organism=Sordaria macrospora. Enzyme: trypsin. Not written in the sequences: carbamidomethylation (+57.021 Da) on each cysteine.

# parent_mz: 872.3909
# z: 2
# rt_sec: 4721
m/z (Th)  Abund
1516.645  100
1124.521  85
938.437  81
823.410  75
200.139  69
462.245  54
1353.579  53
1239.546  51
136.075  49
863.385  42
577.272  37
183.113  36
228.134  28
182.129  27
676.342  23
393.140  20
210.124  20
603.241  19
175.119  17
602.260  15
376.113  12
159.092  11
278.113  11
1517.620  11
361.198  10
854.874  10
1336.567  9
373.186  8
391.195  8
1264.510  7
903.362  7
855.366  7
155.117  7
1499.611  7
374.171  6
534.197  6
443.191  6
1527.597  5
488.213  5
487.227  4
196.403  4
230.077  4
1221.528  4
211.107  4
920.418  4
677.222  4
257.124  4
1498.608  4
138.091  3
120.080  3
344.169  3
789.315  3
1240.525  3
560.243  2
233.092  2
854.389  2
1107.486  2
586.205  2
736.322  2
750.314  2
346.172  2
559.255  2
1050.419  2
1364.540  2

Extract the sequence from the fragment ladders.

The precursor m/z of 872.3909 at charge 2+ translates to a neutral mass of 1742.767 Da.

y-ion ladder, read starting at the C-terminus, from H2O plus a proton (19.018):
y1 175.119: +156.101 = R
y2 361.198: +186.079 = W
y3 462.245: +101.047 = T
y4 577.272: +115.027 = D
y5 676.342: +99.070 = V
y6 823.410: +147.068 = F
y7 938.437: +115.027 = D
y8 1124.521: +186.084 = W
y9 1239.546: +115.025 = D
y10 1353.579: +114.033 = N
y11 1516.645: +163.066 = Y
From the last y ion up to MH+: 227.13 = a mass that would fit A + R, or L/I + N, or Q + V

The b ladder begins at 1.007 (a proton) and is read from the N-terminus:
b2 228.134: +227.127 = a mass that would fit A + R, or L/I + N, or Q + V
b3 391.195: +163.061 = Y

Sequence with mass gaps: [227.127 Da]YNDWDFVDTWR.

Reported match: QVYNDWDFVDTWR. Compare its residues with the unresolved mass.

Gap 227.127 -> QV (227.127)
The whole peptide comes to 1742.769 Da, against 1742.767 measured.

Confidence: 99%
Identified fragments: 175.119: y1 | 361.198: y2 | 462.245: y3 | 577.272: y4 | 676.342: y5 | 823.410: y6 | 938.437: y7 | 1124.521: y8 | 1239.546: y9 | 1353.579: y10 | 1516.645: y11 | 228.134: b2 | 391.195: b3 | 344.169: y2-NH3 | 560.243: y4-NH3 | 920.418: y7-H2O | 1107.486: y8-NH3 | 1221.528: y9-H2O | 1336.567: y10-NH3 | 1499.611: y11-NH3 | 750.314: y11-NH3^2+ | 210.124: b2-H2O | 211.107: b2-NH3 | 373.186: b3-H2O | 374.171: b3-NH3 | 487.227: b4-H2O | 488.213: b4-NH3 | 602.260: b5-H2O | 603.241: b5-NH3 | 789.315: b6-NH3 | 903.362: b7-H2O | 200.139: a2 | 863.385: precursor-H2O^2+ | 230.077: ND internal | 278.113: YN internal | 393.140: YND internal | 120.080: imm F | 136.075: imm Y | 159.092: imm W